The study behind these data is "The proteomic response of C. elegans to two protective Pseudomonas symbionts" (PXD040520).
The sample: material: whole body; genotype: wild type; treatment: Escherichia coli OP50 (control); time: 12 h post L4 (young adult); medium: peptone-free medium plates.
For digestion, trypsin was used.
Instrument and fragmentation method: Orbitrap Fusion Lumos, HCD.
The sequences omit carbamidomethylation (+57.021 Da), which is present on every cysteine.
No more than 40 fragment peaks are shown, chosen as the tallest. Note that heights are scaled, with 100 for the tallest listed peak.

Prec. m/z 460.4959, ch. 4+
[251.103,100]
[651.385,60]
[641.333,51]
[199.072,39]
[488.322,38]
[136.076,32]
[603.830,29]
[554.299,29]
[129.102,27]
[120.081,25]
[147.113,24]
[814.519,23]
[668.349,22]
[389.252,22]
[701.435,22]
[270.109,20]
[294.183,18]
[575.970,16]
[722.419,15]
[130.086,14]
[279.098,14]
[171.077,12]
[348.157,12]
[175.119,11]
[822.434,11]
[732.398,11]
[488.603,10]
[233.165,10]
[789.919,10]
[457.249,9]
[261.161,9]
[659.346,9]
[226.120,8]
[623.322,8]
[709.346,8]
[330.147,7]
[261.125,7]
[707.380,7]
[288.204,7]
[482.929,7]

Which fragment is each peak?
147.113 is y1; 701.435 is y6; 814.519 is y7; 603.830 is y11++; 668.349 is y12++; 732.398 is y13++; 488.603 is y13+++; 789.919 is y14++; 575.970 is y15+++; 261.161 is b2; 129.102 is y1-H2O; 130.086 is y1-NH3; 659.346 is y12-H2O++; 233.165 is a2; 120.081 is F immonium; 136.076 is Y immonium

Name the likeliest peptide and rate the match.
LFDKEGN(deam)GYISRPTLK
How sure: 0.90

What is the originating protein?
EF-hand domain-containing protein (pat-10, G5EF37), residues 102 to 117.

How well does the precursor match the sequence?
m/z (calc) = 460.4966; error = -1.6 ppm.

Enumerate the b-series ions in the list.
b2.